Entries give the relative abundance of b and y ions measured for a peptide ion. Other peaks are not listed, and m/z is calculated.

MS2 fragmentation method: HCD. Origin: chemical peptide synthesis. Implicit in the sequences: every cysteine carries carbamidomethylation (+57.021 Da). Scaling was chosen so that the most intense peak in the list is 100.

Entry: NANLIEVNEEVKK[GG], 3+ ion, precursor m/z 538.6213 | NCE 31
186.087;100.0 = b2,860.447;82.0 = y6,389.251;63.0 = y2,413.214;63.0 = b4,746.404;55.0 = y5,300.130;52.0 = b3,617.362;52.0 = y4,1088.558;48.0 = y8
959.516;45.0 = y7,488.319;44.0 = y3,261.156;33.0 = y1,655.341;23.0 = b6,526.298;17.0 = b5,601.325;14.0 = y9++,1201.642;11.0 = y9,544.783;10.0 = y8++
657.867;7.0 = y10++,430.727;6.0 = y6++,750.407;6.0 = y12++,754.409;6.0 = b7,480.261;4.0 = y7++,373.706;3.0 = y5++

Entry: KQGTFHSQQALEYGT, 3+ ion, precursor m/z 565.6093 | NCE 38
557.275;100.0 = b10++,120.066;88.9 = y1,521.757;77.8 = b9++,177.087;33.3 = y2,457.728;30.6 = b8++,613.817;19.4 = b11++,699.357;16.7 = b6,914.448;13.9 = b8
257.161;8.3 = b2,350.182;8.3 = b6++,562.298;8.3 = b5,678.339;8.3 = b12++,340.150;5.6 = y3,393.698;5.6 = b7++,1042.506;5.6 = b9,1113.544;5.6 = b10

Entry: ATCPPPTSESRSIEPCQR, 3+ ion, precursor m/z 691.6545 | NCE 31
870.920;100.0 = y15++,822.394;48.0 = y14++,773.868;18.0 = y13++,950.936;11.0 = y16++,560.261;6.0 = y4,566.780;3.0 = y9++,692.830;3.0 = b13++,725.329;3.0 = b7
173.092;2.0 = b2,175.119;2.0 = y1,333.123;2.0 = b3,674.817;2.0 = y11++

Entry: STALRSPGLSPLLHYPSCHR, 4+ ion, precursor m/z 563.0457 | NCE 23
687.699;100.0 = y18+++,640.322;29.3 = y10++,664.020;20.2 = y17+++,189.087;15.1 = b2,683.838;12.1 = y11++,427.217;8.1 = y10+++,656.293;8.1 = y5,456.228;7.1 = y11+++
485.769;6.1 = b10++,626.325;4.0 = y16+++,721.381;4.0 = y19+++,770.416;4.0 = b8,883.500;4.0 = b9,442.253;3.0 = b9++,545.280;3.0 = y14+++,768.891;3.0 = y13++
819.357;3.0 = y6,970.532;3.0 = b10,478.711;2.0 = y7++,616.341;2.0 = b6,260.124;1.0 = b3,385.711;1.0 = b8++,535.253;1.0 = y8++,740.380;1.0 = y12++
956.416;1.0 = y7

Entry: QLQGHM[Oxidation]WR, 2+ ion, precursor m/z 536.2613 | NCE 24
830.373;100.0 = y6,702.314;88.0 = y5,242.150;34.0 = b2,508.234;31.0 = y3,415.690;29.0 = y6++,472.232;27.0 = y7++,645.293;27.0 = y4,361.198;22.0 = y2
370.208;20.0 = b3,175.119;18.0 = y1,351.661;9.0 = y5++,323.150;4.0 = y4++,711.324;4.0 = b6,943.457;4.0 = y7,564.289;3.0 = b5,897.404;3.0 = b7

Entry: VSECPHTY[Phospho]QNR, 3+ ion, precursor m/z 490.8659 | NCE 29
686.261;100.0 = y10++,498.208;63.0 = y7++,995.409;32.0 = y7,761.298;28.0 = y5,578.224;27.0 = y8++,449.682;26.0 = y6++,187.108;13.0 = b2,175.119;10.0 = y1
642.745;9.0 = y9++,660.250;9.0 = y4,898.357;9.0 = y6